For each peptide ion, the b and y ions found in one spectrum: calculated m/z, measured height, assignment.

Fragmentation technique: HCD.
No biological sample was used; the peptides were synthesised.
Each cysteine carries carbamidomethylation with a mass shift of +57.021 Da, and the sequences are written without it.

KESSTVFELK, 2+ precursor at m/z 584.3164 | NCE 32
{147.113, 56%} [y1+]
{258.145, 19%} [b2+]
{260.197, 63%} [y2+]
{345.177, 7%} [b3+]
{389.239, 19%} [y3+]
{390.200, 5%} [b7++]
{432.209, 3%} [b4+]
{533.257, 5%} [b5+]
{536.308, 44%} [y4+]
{632.325, 25%} [b6+]
{635.376, 12%} [y5+]
{736.424, 14%} [y6+]
{779.393, 19%} [b7+]
{823.456, 19%} [y7+]
{908.436, 36%} [b8+]
{910.488, 100%} [y8+]
{1021.520, 24%} [b9+]
{1039.531, 71%} [y9+]

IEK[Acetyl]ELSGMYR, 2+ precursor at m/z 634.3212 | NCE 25
{175.119, 8%} [y1+]
{243.134, 37%} [b2+]
{338.182, 10%} [y2+]
{413.239, 48%} [b3+]
{469.223, 5%} [y3+]
{513.258, 100%} [y8++]
{526.244, 36%} [y4+]
{542.282, 25%} [b4+]
{577.779, 33%} [y9++]
{613.276, 73%} [y5+]
{655.366, 13%} [b5+]
{726.360, 58%} [y6+]
{742.398, 6%} [b6+]
{799.420, 1%} [b7+]
{855.403, 78%} [y7+]
{930.460, 2%} [b8+]
{1025.508, 80%} [y8+]
{1093.523, 2%} [b9+]
{1154.551, 14%} [y9+]

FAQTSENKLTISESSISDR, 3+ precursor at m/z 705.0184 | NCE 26
{175.119, 12%} [y1+]
{219.113, 27%} [b2+]
{347.171, 16%} [b3+]
{377.178, 29%} [y3+]
{440.704, 4%} [y8++]
{448.219, 12%} [b4+]
{490.262, 22%} [y4+]
{497.246, 10%} [y9++]
{547.770, 3%} [y10++]
{560.785, 18%} [b10++]
{577.294, 39%} [y5+]
{617.327, 4%} [b11++]
{660.843, 10%} [b12++]
{664.326, 82%} [y6+]
{725.381, 13%} [y13++]
{789.902, 11%} [y14++]
{793.369, 38%} [y7+]
{833.418, 38%} [y15++]
{880.401, 100%} [y8+]
{883.942, 64%} [y16++]
{906.432, 5%} [b8+]
{947.971, 25%} [y17++]
{983.490, 11%} [y18++]
{993.485, 28%} [y9+]
{1019.516, 9%} [b9+]
{1094.532, 24%} [y10+]
{1120.563, 21%} [b10+]
{1233.647, 5%} [b11+]

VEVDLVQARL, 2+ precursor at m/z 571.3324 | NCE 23
{229.118, 100%} [b2+]
{288.203, 6%} [y2+]
{328.187, 20%} [b3+]
{350.229, 1%} [y6++]
{359.240, 13%} [y3+]
{443.214, 12%} [b4+]
{457.277, 12%} [y8++]
{487.299, 39%} [y4+]
{505.785, 16%} [b9++]
{521.798, 4%} [y9++]
{556.298, 19%} [b5+]
{586.367, 43%} [y5+]
{655.366, 8%} [b6+]
{699.451, 17%} [y6+]
{783.425, 3%} [b7+]
{814.478, 45%} [y7+]
{854.462, 1%} [b8+]
{913.547, 66%} [y8+]
{1042.589, 7%} [y9+]